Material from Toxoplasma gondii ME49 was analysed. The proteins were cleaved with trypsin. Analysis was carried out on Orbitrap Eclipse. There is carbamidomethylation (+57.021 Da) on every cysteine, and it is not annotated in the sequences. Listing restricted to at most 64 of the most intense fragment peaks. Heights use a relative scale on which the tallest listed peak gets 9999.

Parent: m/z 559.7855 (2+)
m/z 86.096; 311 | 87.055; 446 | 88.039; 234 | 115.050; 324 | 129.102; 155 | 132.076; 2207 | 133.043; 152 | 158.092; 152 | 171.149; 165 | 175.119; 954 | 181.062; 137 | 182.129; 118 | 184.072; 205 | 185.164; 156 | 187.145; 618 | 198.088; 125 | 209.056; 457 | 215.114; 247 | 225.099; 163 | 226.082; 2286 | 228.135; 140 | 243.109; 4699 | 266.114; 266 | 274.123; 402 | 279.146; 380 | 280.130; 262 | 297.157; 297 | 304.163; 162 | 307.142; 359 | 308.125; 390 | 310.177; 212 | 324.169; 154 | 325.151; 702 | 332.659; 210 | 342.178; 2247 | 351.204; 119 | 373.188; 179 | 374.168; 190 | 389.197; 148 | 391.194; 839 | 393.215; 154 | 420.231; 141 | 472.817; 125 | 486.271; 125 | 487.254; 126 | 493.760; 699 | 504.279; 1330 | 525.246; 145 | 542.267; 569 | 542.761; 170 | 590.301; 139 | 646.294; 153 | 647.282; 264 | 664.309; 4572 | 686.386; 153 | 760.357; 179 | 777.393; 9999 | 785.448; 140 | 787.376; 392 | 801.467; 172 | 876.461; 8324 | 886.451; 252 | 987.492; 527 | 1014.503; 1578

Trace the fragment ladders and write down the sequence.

The precursor appears at m/z 559.7855 with charge 2+; its neutral mass is 1117.556 Da.

Start at 19.018 (water plus a proton) and follow the y series from the C-terminus:
y1 175.119: +156.101 = R
y2 304.163: +129.044 = E
y3 391.194: +87.031 = S
y4 504.279: +113.085 = L/I
y5 664.309: +160.030 = C(+57.02)
y6 777.393: +113.084 = L/I
y7 876.461: +99.068 = V
Gap between the last y ion and the whole peptide (MH+): 242.10 = maybe N + Q; order not shown

Series: b; read from: N-terminus; start: a proton (1.007):
b2 243.109: +242.102 = maybe N + Q; order not shown
b3 342.178: +99.069 = V

Combined: <242.102>VLCLSER. These steps give only the mass of each gap. Each L may be isoleucine.

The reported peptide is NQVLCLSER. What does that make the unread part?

242.102 Da is NQ, whose residues add up to 242.102.
The whole peptide comes to 1117.555 Da, against 1117.556 measured.

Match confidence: 99%
Matched peaks: 777.393 [y6] | 876.461 [y7] | 243.109 [b2] | 664.309 [y5] | 226.082 [b2-NH3] | 342.178 [b3] | 504.279 [y4] | 175.119 [y1] | 391.194 [y3] | 325.151 [b3-NH3] | 493.760 [y8-H2O^2+] | 987.492 [y8-NH3] | 87.055 [a1] | 274.123 [internal-LC] | 86.096 [Imm-L/I] | 647.282 [y5-NH3] | 215.114 [a2] | 332.659 [y5^2+] | 374.168 [y3-NH3] | 373.188 [internal-VLC] | 225.099 [b2-H2O] | 304.163 [y2] | 324.169 [b3-H2O] | 646.294 [y5-H2O] | 158.092 [y1-NH3] | 133.043 [Imm-C(cam)] | 389.197 [y6^2+] | 228.135 [internal-QV] | 487.254 [y4-NH3] | 486.271 [y4-H2O]